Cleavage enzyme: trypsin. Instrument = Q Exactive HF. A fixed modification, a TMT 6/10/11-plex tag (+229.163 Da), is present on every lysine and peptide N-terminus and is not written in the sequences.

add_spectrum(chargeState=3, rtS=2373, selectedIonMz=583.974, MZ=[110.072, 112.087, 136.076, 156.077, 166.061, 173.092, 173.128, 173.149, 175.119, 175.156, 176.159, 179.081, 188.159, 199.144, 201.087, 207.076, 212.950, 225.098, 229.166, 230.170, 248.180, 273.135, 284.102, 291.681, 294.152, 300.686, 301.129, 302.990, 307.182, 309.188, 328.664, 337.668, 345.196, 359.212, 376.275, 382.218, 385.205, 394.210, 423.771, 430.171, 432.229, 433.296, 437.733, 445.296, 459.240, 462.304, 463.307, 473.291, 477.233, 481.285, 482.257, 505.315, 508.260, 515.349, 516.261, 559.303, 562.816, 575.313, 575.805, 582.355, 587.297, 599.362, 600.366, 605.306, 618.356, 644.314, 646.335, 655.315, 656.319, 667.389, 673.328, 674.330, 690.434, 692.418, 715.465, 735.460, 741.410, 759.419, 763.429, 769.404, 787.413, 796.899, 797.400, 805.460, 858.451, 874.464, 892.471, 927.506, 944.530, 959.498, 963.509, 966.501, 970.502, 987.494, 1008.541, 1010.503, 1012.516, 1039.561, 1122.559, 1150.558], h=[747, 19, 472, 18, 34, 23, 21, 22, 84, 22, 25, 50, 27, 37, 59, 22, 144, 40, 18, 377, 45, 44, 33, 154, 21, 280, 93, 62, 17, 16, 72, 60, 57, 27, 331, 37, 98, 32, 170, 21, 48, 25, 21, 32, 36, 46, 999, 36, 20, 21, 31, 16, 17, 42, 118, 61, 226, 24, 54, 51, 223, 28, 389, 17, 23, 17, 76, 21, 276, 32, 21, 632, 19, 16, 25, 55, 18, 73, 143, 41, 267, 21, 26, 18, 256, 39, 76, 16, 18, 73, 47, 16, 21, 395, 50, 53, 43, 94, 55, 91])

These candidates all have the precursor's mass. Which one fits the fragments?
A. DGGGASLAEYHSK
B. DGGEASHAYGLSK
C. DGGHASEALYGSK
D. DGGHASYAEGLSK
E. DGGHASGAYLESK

Pick A, DGGGASLAEYHSK.

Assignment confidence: 99%
Explained peaks:
* 376.275 = y1
* 463.307 = y2
* 600.366 = y3
* 300.686 = y3++
* 763.429 = y4
* 382.218 = y4++
* 892.471 = y5
* 963.509 = y6
* 482.257 = y6++
* 345.196 = b1
* 459.240 = b3
* 516.261 = b4
* 587.297 = b5
* 674.330 = b6
* 787.413 = b7
* 858.451 = b8
* 987.494 = b9
* 1150.558 = b10
* 644.314 = b11++
* 445.296 = y2-H2O
* 582.355 = y3-H2O
* 291.681 = y3-H2O++
* 874.464 = y5-H2O
* 437.733 = y5-H2O++
* 656.319 = b6-H2O
* 769.404 = b7-H2O
* 559.303 = a5
* 646.335 = a6
* 759.419 = a7
* 959.498 = a9
* 1122.559 = a10
* 173.092 = internal-AE-CO
* 201.087 = internal-AE
* 225.098 = internal-HS
* 273.135 = internal-YH-CO
* 301.129 = internal-YH
* 430.171 = internal-EYH
* 477.233 = internal-LAEY
* 110.072 = immonium H
* 136.076 = immonium Y
* 230.170 = cleaved tag